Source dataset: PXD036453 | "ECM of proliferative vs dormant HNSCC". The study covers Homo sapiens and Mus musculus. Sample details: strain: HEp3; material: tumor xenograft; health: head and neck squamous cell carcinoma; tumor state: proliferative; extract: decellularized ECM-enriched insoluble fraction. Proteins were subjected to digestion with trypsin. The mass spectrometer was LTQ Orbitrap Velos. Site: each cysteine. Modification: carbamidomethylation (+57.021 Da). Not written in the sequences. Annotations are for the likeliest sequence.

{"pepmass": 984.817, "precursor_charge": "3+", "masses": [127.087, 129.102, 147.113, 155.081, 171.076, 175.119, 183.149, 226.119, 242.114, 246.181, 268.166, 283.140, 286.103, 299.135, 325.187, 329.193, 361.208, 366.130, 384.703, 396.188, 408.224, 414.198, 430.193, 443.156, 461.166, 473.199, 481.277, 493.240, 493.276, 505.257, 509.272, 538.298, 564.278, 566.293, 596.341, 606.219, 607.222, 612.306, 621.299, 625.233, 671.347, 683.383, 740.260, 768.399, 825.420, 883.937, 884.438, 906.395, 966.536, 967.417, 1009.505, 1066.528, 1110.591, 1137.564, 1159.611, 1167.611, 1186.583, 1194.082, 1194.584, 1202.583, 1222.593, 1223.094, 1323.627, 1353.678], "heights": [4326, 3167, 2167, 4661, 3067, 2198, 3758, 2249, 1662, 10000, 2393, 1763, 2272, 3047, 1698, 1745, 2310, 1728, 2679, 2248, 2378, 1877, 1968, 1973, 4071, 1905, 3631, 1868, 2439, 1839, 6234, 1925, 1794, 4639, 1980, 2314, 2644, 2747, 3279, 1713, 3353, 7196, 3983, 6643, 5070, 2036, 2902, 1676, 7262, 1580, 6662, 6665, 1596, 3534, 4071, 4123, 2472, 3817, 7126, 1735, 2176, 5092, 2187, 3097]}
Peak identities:
y10: 966.536
y7: 683.383
y26++ 13C: 1194.584
b6: 509.272
y27++ 13C: 1223.094
b7: 566.293
y13: 1167.611
y26++: 1194.082
a6: 481.277
y15: 1353.678
b2: 171.076
b4: 299.135
y19++ 13C: 884.438
b14: 1186.583
internal GPI: 268.166
internal P[+15.9949]GD: 286.103
internal AGP: 226.119
b5: 396.188
y1: 175.119
y27++: 1222.593
y19++: 883.937
internal DKGE: 430.193
a7: 538.298
internal P[+15.9949]GDK: 414.198
internal PP[+15.9949]GPAG: 493.240
internal GPAG: 283.140
y3: 329.193
internal GPIG: 325.187
b3: 242.114
y12: 1110.591
First choice: GP[+15.9949]AGPIGPP[+15.9949]GPAGQP[+15.9949]GDKGEGGSP[+15.9949]GLP[+15.9949]GIAGPR
Posterior probability: 15%
Competing matches: GPAGP[+15.9949]IGPP[+15.9949]GPAGQP[+15.9949]GDKGEGGSP[+15.9949]GLP[+15.9949]GIAGPR, 10%; GP[+15.9949]AGPIGP[+15.9949]PGPAGQP[+15.9949]GDKGEGGSP[+15.9949]GLP[+15.9949]GIAGPR, 5%; GPAGP[+15.9949]IGP[+15.9949]PGPAGQP[+15.9949]GDKGEGGSP[+15.9949]GLP[+15.9949]GIAGPR, 5%
The site of the modification is ambiguous.
Observed mass: 2951.429 Da